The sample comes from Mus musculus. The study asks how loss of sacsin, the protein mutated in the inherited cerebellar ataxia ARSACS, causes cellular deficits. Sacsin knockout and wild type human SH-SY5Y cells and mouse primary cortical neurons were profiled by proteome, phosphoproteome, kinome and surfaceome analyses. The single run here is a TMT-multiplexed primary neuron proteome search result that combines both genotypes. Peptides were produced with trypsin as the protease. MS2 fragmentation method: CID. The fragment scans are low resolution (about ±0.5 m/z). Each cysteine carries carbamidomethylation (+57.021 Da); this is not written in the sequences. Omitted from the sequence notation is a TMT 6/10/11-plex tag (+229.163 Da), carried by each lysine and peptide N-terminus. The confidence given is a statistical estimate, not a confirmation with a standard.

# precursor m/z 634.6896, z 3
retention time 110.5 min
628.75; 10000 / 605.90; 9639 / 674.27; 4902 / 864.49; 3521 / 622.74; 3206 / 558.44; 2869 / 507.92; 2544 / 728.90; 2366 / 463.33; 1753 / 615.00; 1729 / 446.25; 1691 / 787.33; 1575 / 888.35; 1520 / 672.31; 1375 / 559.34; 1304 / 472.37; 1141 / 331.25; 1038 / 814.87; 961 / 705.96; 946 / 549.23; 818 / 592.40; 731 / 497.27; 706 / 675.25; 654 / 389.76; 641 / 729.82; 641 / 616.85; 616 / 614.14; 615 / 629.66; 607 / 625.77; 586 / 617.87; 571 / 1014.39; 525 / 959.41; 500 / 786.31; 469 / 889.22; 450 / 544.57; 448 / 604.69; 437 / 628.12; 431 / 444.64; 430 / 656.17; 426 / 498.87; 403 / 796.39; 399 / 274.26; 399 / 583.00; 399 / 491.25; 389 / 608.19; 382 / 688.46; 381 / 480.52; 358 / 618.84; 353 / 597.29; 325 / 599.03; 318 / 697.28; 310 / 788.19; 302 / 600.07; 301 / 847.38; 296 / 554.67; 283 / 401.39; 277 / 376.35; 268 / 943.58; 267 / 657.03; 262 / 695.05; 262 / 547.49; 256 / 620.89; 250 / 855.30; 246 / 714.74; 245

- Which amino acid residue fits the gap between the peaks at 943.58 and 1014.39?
  Observed 70.81, residue mass 71.04, matched to alanine (A).

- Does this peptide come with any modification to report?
  No, none.

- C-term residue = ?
  R, that is, arginine.

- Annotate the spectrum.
  274.26 (y2); 331.25 (y3); 446.25 (y4); 497.27 (b3); 507.92 (b8^2); 549.23 (b9-18^2); 558.44 (b9^2); 605.90 (b10-18^2); 615.00 (b10^2); 628.75 (prec-18^3); 672.31 (b11^2); 674.27 (y6); 675.25 (y6 isotope); 728.90 (b12^2); 787.33 (y7); 788.19 (y7 isotope); 796.39 (b6); 814.87 (b14^2); 864.49 (b15^2); 888.35 (y8); 889.22 (y8 isotope); 943.58 (b7); 959.41 (y9); 1014.39 (b8)

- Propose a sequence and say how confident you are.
  PGLPTTFATLDIDGVR
Estimated confidence: high
Lower-ranked matches: nothing close

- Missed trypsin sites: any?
  Zero.